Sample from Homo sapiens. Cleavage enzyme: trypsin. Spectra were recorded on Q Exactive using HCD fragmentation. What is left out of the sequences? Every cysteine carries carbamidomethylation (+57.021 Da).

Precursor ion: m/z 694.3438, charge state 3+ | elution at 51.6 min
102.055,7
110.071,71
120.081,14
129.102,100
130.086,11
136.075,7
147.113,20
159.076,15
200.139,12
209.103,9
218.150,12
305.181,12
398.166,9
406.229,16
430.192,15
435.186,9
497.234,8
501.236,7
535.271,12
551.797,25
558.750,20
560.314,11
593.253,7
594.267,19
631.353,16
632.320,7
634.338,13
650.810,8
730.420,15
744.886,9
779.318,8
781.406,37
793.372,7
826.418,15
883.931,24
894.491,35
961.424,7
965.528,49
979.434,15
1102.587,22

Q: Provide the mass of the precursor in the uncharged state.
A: 2080.010 Da, obtained as 3 × (m/z − 1.00728).

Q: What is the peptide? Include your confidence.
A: DAKDYADSIHAIFVETSAK
Match probability: 99%

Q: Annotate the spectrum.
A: immonium E (102.055); immonium H (110.071); immonium F (120.081); y1-H2O (129.102); y1-NH3 (130.086); immonium Y (136.075); y1 (147.113); a2 (159.076); y2-H2O (200.139); int(HA) (209.103); y2 (218.150); y3 (305.181); y4 (406.229); b4 (430.192); y5 (535.271); y10 2+ (551.797); b10 2+ (558.750); b5 (593.253); b11 2+ (594.267); y17 3+ (632.320); y6 (634.338); b12 2+ (650.810); y14 2+ (744.886); b7 (779.318); y7 (781.406); y15 2+ (826.418); y16 2+ (883.931); y8 (894.491); b9-H2O (961.424); y9 (965.528); b9 (979.434); y10 (1102.587)